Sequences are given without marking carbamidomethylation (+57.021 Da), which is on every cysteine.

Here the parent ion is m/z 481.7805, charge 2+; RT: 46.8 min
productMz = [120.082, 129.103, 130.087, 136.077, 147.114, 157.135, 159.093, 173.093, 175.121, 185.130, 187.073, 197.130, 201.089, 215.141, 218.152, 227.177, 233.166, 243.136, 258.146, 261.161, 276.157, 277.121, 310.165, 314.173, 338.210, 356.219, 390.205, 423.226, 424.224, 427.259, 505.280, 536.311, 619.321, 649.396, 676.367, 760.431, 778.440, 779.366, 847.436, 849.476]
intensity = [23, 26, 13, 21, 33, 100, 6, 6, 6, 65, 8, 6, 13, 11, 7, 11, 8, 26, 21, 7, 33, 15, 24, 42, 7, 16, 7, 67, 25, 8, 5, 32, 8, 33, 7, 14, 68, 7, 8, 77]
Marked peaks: 147.114 [y1], 276.157 [y2], 423.226 [y3], 536.311 [y4], 649.396 [y5], 778.440 [y6], 849.476 [y7], 185.130 [b2], 314.173 [b3], 427.259 [b4], 129.103 [y1-H2O], 130.087 [y1-NH3], 258.146 [y2-H2O], 760.431 [y6-H2O], 157.135 [a2], 173.093 [internal AE-CO], 201.089 [internal AE], 215.141 [internal EL-CO], 227.177 [internal LL], 233.166 [internal LF-CO], 243.136 [internal EL], 261.161 [internal LF], 277.121 [internal FE], 338.210 [internal ELL-H2O], 356.219 [internal ELL], 390.205 [internal LFE], 120.082 [immonium F]
Peptide: LAELLFEK
Confidence: 0.99
Mods: none; Elemental formula: C46H75N9O13; Precursor error: -2.1 ppm; Matched intensity: 85%; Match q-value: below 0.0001; Source protein: Actin-like protein 6A isoform X1 (LOC113499955, A0A7E5W841); Position in protein: 145-152; Organism: Trichoplusia ni; Precursor neutral mass: 961.546 Da; Residues the ladder does not order: none

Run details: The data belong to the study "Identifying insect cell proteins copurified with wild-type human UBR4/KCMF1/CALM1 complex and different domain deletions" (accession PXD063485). The biological source of the sample is Trichoplusia ni. Recorded for this sample: strain: High Five cells; material: purified recombinant human UBR4/KCMF1/CALM1 complex with copurified insect proteins; extract: HisTrap affinity and size-exclusion purification. Digestion enzyme: trypsin. Peptides were fragmented with HCD and the spectra were recorded on Orbitrap Exploris 480.